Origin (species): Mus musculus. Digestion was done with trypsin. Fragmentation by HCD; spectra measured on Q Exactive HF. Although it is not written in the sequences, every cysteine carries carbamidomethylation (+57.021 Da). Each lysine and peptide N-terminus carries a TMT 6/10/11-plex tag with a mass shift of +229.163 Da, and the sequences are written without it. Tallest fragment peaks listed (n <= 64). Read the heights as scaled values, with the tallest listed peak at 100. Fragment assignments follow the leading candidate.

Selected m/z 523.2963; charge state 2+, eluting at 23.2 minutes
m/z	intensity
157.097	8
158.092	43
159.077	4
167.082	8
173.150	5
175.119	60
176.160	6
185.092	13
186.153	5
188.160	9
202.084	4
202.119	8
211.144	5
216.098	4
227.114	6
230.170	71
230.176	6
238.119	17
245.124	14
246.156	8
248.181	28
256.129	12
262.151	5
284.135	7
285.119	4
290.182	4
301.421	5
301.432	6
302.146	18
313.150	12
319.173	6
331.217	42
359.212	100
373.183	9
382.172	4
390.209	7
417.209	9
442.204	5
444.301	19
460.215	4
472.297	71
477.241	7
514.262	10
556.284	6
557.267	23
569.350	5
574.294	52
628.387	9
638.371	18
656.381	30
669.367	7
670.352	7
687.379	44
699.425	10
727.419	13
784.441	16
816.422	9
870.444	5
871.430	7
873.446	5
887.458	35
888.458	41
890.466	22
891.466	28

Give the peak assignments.
y1+ at 175.119, y2+ at 262.151, y3+ at 319.173, y4+ at 390.209, y5+ at 477.241, y6+ at 574.294, y7+ at 687.379, b1+ at 359.212, b2+ at 472.297, b3+ at 569.350, b4+ at 656.381, b5+ at 727.419, b6+ at 784.441, y1-NH3+ at 158.092, y2-NH3+ at 245.124, y3-NH3+ at 302.146, y4-NH3+ at 373.183, y5-NH3+ at 460.215, y6-H2O+ at 556.284, y6-NH3+ at 557.267, y7-H2O+ at 669.367, y7-NH3+ at 670.352, b4-H2O+ at 638.371, a1+ at 331.217, a2+ at 444.301, a4+ at 628.387, a5+ at 699.425, internal PS-CO at 157.097, internal SA at 159.077, internal PS-H2O at 167.082, internal PS at 185.092, internal LP at 211.144, internal SAG at 216.098, internal PSA-H2O at 238.119, internal PSA at 256.129, internal PSAG at 313.150, whole tag at 230.170

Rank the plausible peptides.
ELPSAGSR
Confidence in the match: 0.99
Runners-up: -

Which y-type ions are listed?
y1, y2, y3, y4, y5, y6 and y7.

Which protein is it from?
Dynamin-1-like protein (Dnm1l, Q8K1M6), residues 523 to 530.